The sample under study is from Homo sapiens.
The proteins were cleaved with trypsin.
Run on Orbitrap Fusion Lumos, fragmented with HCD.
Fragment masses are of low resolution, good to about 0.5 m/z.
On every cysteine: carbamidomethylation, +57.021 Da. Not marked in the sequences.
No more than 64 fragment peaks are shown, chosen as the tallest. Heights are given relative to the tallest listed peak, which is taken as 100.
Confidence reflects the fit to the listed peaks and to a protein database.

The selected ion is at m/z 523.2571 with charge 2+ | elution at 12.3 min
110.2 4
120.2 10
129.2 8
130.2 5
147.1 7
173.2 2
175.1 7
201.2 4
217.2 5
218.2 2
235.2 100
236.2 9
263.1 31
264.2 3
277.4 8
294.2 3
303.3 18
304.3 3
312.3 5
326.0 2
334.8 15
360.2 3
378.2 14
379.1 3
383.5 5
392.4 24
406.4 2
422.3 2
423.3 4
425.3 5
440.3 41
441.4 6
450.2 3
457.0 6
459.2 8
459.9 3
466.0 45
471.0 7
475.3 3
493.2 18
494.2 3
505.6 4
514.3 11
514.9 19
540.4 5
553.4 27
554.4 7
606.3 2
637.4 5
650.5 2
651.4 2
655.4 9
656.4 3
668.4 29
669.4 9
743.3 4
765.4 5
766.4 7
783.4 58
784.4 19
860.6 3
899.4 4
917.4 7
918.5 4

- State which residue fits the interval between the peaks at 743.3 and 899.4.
  The difference is 156.1, which corresponds to arginine (R), residue mass 156.1.

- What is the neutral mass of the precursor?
  Taking the proton mass 1.00728 off the m/z and then multiplying by 2 gives 1044.500 Da.

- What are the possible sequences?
  DFDDIHRK
Posterior probability: 0.99

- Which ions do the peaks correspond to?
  {"110.2": "imm H", "120.2": "imm F", "129.2": "y1-H2O", "147.1": "y1", "235.2": "a2", "263.1": "b2", "303.3": "y2", "334.8": "y5++", "360.2": "b3-H2O", "378.2": "b3", "379.1": "b3 M+1", "392.4": "y6++", "422.3": "y3-H2O", "423.3": "y3-NH3", "440.3": "y3", "441.4": "y3 M+1", "466.0": "y7++", "475.3": "b4-H2O", "493.2": "b4", "494.2": "b4 M+1", "514.3": "precursor-H2O++", "553.4": "y4", "554.4": "y4 M+1", "606.3": "b5", "650.5": "y5-H2O", "668.4": "y5", "669.4": "y5 M+1", "743.3": "b6", "765.4": "y6-H2O", "766.4": "y6-NH3", "783.4": "y6", "784.4": "y6 M+1", "899.4": "b7"}

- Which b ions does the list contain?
  b2, b3, b4, b5, b6 and b7.

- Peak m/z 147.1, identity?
  The signal at m/z 147.1 corresponds to y1, namely the last residue (K), charge 1+.